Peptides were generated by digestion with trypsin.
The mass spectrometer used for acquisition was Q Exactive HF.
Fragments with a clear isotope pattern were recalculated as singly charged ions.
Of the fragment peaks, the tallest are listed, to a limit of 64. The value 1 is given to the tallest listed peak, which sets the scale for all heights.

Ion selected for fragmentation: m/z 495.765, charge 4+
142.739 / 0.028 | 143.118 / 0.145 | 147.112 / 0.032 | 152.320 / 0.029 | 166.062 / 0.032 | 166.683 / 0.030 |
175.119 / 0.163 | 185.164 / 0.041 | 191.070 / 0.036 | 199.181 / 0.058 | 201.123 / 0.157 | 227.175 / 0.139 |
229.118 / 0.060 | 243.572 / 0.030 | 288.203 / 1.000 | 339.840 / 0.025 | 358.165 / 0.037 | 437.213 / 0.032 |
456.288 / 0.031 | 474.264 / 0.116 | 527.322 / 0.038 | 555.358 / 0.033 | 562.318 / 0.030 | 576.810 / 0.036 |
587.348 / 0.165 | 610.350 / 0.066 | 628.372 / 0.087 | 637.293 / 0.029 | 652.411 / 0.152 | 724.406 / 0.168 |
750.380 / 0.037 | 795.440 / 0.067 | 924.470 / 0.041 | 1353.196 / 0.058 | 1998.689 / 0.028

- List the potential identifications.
  GLKLDTAEDLEAHIADLR, near certain, 99%

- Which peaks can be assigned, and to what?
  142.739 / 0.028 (?) | 143.118 / 0.145 (a2+) | 147.112 / 0.032 (?) | 152.320 / 0.029 (?) | 166.062 / 0.032 (?) | 166.683 / 0.030 (?) |
175.119 / 0.163 (y1+) | 185.164 / 0.041 (?) | 191.070 / 0.036 (?) | 199.181 / 0.058 (?) | 201.123 / 0.157 (internal LD-CO) | 227.175 / 0.139 (?) |
229.118 / 0.060 (internal LD) | 243.572 / 0.030 (?) | 288.203 / 1.000 (y2+) | 339.840 / 0.025 (?) | 358.165 / 0.037 (?) | 437.213 / 0.032 (internal HIAD) |
456.288 / 0.031 (?) | 474.264 / 0.116 (y4+) | 527.322 / 0.038 (b5+) | 555.358 / 0.033 (?) | 562.318 / 0.030 (?) | 576.810 / 0.036 (y10++) |
587.348 / 0.165 (y5+) | 610.350 / 0.066 (b6-H2O+) | 628.372 / 0.087 (b6+) | 637.293 / 0.029 (?) | 652.411 / 0.152 (?) | 724.406 / 0.168 (y6+) |
750.380 / 0.037 (?) | 795.440 / 0.067 (y7+) | 924.470 / 0.041 (?) | 1353.196 / 0.058 (?) | 1998.689 / 0.028 (?)

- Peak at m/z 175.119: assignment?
  The ion at m/z 175.119 is y1+, corresponding to the last residue (R), charge 1+.